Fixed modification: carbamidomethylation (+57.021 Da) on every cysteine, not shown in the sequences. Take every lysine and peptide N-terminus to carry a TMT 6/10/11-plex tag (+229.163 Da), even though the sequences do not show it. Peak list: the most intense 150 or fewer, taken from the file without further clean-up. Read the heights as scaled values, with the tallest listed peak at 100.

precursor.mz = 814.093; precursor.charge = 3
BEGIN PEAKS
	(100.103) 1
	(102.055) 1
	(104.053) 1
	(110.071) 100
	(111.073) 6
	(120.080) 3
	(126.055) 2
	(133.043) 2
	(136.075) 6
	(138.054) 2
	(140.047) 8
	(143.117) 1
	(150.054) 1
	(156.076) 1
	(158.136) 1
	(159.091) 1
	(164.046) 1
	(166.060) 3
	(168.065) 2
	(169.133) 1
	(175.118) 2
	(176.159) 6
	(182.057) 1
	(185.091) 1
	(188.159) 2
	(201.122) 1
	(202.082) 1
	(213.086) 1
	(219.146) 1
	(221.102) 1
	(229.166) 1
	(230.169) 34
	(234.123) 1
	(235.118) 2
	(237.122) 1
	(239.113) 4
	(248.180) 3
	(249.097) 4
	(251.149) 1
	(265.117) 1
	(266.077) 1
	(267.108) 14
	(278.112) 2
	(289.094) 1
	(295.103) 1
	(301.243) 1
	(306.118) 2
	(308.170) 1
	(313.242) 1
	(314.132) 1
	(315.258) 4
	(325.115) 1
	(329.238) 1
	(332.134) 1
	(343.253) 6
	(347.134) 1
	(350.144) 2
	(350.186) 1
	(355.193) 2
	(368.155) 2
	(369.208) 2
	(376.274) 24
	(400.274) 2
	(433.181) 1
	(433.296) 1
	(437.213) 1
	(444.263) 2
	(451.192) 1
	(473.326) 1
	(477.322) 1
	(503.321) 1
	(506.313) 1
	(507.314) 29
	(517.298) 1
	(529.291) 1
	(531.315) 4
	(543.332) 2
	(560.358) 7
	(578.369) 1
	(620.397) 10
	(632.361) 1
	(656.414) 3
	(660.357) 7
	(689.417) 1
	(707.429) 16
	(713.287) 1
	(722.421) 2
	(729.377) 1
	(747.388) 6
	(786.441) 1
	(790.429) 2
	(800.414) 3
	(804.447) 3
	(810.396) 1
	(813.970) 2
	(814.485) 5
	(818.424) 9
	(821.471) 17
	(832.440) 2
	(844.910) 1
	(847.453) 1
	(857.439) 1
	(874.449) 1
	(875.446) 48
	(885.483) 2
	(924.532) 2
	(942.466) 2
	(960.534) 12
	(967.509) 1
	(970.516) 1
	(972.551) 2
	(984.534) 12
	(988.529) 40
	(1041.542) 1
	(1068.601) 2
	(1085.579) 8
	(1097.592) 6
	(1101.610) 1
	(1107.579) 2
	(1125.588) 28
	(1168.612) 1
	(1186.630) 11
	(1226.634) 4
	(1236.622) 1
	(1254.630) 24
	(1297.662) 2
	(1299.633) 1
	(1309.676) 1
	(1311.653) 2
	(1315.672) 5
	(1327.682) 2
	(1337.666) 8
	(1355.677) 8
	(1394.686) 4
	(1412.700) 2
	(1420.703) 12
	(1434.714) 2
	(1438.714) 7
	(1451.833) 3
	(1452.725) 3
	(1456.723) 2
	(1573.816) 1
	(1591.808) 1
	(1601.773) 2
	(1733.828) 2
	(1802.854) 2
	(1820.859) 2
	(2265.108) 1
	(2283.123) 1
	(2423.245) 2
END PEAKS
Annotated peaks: 102.055 is imm E | 104.053 is imm M | 110.071 is imm H | 111.073 is imm H 13C | 136.075 is imm Y | 201.122 is internal SI | 202.082 is internal NS | 230.169 is tag ion | 237.122 is internal TY-CO | 239.113 is internal HE-CO | 249.097 is internal HE-H2O | 251.149 is internal IH | 265.117 is internal TY | 267.108 is internal HE | 278.112 is internal YN | 308.170 is internal GIH | 315.258 is a1 | 343.253 is b1 | 350.144 is internal HET-H2O | 368.155 is internal HET | 376.274 is y1 | 400.274 is b2 | 437.213 is internal GIHE | 503.321 is a3 | 507.314 is y2 | 531.315 is b3 | 620.397 is y3 | 632.361 is a4 | 660.357 is b4 | 689.417 is y4-H2O | 707.429 is y4 | 729.377 is b5-H2O | 747.388 is b5 | 790.429 is a6 | 800.414 is b6-H2O | 804.447 is y5-NH3 | 810.396 is b13++ | 818.424 is b6 | 821.471 is y5 | 847.453 is a7 | 857.439 is b7-H2O | 875.446 is b7 | 960.534 is a8 | 967.509 is y6-NH3 | 970.516 is b8-H2O | 984.534 is y6 | 988.529 is b8 | 1085.579 is y7 | 1097.592 is a9 | 1107.579 is b9-H2O | 1125.588 is b9 | 1168.612 is y8-H2O | 1186.630 is y8 | 1226.634 is a10 | 1236.622 is b10-H2O | 1254.630 is b10 | 1297.662 is y9-H2O | 1315.672 is y9 | 1327.682 is a11 | 1337.666 is b11-H2O | 1355.677 is b11 | 1434.714 is y10-H2O | 1438.714 is b12-H2O | 1452.725 is y10 | 1456.723 is b12 | 1601.773 is b13-H2O | 1733.828 is b14 | 1802.854 is b15-H2O | 1820.859 is b15
Best candidate: LGMESAGIHETTYNSIMK
Chance of being right: 0.99
Next best: none
Modifications: only the fixed ones
Theoretical neutral mass: 2439.2544 Da
Intensity explained: 79%
Bonds covered: 17 of 17
Observed mass: 2439.257 Da

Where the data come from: Organism: Nematostella vectensis. Sample conditions: material: decellularized mesoglea (extracellular matrix). The digestion used trypsin. Spectrometer: Q Exactive.